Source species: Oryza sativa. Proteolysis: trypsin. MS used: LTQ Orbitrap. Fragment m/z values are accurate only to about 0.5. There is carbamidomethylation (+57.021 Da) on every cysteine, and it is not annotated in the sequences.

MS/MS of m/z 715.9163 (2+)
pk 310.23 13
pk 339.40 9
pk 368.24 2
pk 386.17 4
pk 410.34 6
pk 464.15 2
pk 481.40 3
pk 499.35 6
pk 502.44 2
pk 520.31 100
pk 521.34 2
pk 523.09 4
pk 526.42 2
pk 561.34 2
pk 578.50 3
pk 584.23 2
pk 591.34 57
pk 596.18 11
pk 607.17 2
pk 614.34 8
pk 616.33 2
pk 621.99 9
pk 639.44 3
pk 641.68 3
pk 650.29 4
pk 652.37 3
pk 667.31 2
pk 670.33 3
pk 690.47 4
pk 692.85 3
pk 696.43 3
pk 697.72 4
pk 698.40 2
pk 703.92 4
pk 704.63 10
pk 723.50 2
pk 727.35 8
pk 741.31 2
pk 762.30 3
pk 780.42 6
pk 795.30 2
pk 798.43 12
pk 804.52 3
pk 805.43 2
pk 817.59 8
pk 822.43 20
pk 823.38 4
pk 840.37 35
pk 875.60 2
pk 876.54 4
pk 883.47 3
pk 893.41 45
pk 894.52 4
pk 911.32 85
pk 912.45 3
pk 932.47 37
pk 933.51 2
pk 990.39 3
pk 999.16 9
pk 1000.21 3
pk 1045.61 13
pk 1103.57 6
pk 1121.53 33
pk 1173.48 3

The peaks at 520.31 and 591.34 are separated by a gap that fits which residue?
Difference 71.03, in line with alanine (A) (residue mass 71.04).

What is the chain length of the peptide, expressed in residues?
It contains 13 residues.

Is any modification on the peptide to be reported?
No modifications to list.

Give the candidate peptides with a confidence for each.
LGSQIDILAPIKY
Confidence: 99%

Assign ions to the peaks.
{"y2": 310.23, "b4-H2O": 368.24, "b4": 386.17, "b5-H2O": 481.40, "b5": 499.35, "y4": 520.31, "y4+i": 521.34, "y5": 591.34, "b6-H2O": 596.18, "b6": 614.34, "y11-H2O^2": 621.99, "y6": 704.63, "b7": 727.35, "y7": 817.59, "b8-H2O": 822.43, "b8": 840.37, "b9-H2O": 893.41, "b9": 911.32, "b9+i": 912.45, "y8": 932.47, "y8+i": 933.51, "y9": 1045.61, "b11-H2O": 1103.57, "b11": 1121.53}

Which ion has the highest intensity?
For m/z 520.31, the assignment is y4: the last 4 residues (PIKY), charge 1+.

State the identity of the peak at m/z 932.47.
m/z 932.47 is due to y8, that is, the last 8 residues (DILAPIKY), charge 1+.

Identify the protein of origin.
60S ribosomal protein (OJ1567_G09.119, Q0D935), residues 194 to 206; it is shared, with other genes numbering 1.